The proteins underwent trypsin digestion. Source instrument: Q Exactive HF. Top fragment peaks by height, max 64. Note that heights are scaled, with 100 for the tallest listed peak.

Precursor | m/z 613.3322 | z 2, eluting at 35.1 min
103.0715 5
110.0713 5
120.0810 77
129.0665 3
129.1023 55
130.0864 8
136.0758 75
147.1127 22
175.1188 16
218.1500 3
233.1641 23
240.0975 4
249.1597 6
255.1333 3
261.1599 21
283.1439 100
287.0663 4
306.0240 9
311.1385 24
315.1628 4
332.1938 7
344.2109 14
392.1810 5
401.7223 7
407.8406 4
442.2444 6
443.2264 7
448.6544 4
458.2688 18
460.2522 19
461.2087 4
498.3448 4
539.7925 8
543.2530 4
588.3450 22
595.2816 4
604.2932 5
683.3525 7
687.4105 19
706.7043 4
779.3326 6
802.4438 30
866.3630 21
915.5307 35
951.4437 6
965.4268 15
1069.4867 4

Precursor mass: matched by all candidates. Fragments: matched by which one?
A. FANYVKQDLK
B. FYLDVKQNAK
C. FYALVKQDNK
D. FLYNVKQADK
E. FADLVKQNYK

B
Count the b and y ions that match: 3 for A, 13 for B, 6 for C, 5 for D and 4 for E.

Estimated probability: 99%
Identified fragments:
147.11,y(1)
218.15,y(2)
332.19,y(3)
460.25,y(4)
588.35,y(5)
687.41,y(6)
344.21,y(6)^2+
802.44,y(7)
401.72,y(7)^2+
915.53,y(8)
458.27,y(8)^2+
539.79,y(9)^2+
311.14,b(2)
129.10,y(1)-18
130.09,y(1)-17
315.16,y(3)-17
443.23,y(4)-17
283.14,a(2)
392.18,int YLD
120.08,F immonium
136.08,Y immonium